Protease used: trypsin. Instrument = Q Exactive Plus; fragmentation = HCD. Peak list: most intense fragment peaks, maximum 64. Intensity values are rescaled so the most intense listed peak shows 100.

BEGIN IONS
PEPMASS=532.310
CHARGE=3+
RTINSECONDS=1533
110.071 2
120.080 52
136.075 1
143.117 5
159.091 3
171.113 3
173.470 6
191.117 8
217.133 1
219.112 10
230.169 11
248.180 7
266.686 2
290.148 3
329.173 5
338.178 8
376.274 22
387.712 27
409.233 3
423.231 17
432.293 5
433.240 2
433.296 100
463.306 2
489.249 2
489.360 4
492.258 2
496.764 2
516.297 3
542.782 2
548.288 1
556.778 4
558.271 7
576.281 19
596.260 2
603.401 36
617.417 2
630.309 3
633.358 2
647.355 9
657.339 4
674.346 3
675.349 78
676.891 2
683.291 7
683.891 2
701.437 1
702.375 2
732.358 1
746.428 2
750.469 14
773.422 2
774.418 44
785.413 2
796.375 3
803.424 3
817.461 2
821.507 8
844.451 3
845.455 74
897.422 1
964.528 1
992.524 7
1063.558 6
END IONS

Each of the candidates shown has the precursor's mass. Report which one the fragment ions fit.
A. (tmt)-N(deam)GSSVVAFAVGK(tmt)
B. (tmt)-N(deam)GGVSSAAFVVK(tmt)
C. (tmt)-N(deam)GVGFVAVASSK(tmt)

Final answer: A, (tmt)-N(deam)GSSVVAFAVGK(tmt). Matches (b and y ions) = 13 for A, 3 for B and 2 for C.

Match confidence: 98%
Peak identities:
m/z 120.080: F immonium
m/z 143.117: internal VA-28
m/z 171.113: internal VA
m/z 191.117: internal AF-28
m/z 219.112: internal AF
m/z 230.169: tag ion
m/z 266.686: y3^2
m/z 290.148: internal AFA
m/z 376.274: y1
m/z 433.296: y2
m/z 489.249: b3
m/z 548.288: a4
m/z 558.271: b4-18
m/z 576.281: b4
m/z 603.401: y4
m/z 647.355: a5
m/z 657.339: b5-18
m/z 675.349: b5
m/z 750.469: y5
m/z 774.418: b6
m/z 817.461: a7
m/z 821.507: y6
m/z 845.455: b7
m/z 964.528: a8
m/z 992.524: b8
m/z 1063.558: b9